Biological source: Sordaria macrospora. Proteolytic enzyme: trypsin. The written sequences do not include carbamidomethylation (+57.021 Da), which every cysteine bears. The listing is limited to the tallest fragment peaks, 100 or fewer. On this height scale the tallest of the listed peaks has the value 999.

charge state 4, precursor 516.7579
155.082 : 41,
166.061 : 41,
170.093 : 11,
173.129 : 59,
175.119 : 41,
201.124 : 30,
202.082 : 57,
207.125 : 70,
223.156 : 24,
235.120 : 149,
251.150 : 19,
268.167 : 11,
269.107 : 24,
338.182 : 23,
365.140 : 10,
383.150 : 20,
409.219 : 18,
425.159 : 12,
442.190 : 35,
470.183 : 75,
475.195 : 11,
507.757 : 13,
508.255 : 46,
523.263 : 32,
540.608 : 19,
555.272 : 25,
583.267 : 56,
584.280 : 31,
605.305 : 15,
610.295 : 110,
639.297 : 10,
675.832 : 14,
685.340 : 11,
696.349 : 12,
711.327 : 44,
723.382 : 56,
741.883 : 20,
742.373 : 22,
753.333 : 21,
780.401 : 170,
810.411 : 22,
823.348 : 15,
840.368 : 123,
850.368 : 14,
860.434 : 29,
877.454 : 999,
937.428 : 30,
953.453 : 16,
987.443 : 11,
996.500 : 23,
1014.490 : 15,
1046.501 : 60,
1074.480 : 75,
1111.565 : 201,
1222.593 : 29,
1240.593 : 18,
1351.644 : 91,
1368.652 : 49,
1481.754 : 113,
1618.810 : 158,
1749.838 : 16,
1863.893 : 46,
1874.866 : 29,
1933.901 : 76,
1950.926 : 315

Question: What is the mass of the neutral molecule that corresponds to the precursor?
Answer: The neutral mass is 2063.002 Da, from (m/z − 1.00728) × 4.

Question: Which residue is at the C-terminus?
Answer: Arginine, written R.

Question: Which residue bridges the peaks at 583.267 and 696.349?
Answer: The residue mass of leucine or isoleucine (L/I) is 113.084, which matches the gap of 113.082.

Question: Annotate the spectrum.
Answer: y8 877.454 | y17 1950.926 | y10 1111.565 | y7 780.401 | y14 1618.810 | internal PH 235.120 | y13 1481.754 | y5 610.295 | y12-NH3 1351.644 | y17-NH3 1933.901 | internal SNMH 470.183 | internal PH-CO 207.125 | a2 173.129 | internal SN 202.082 | y6 723.382 | b5 583.267 | y16 1863.893 | internal HIQE 508.255 | internal PG 155.082 | y1 175.119 | y4 523.263 | b2 201.124 | y11-H2O 1222.593 | y8-NH3 860.434 | a5 555.272 | internal MH 269.107 | internal HI-CO 223.156 | y9-H2O 996.500 | y2 338.182 | internal NMH 383.150 | internal HI 251.150 | y3 409.219 | b8 953.453 | y15 1749.838 | y12-H2O²⁺ 675.832 | y9²⁺ 507.757 | b6 696.349 | internal PGL 268.167

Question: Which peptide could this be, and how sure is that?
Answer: LSNMHIQEPHPGLSNAYR - 99%

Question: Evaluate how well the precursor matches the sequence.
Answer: Calculated m/z 516.7574 implies an error of +0.9 ppm.

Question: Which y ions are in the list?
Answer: y1, y2, y3, y4, y5, y6, y7, y8, y9, y10, y13, y14, y15, y16 and y17.

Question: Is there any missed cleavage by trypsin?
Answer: No missed sites.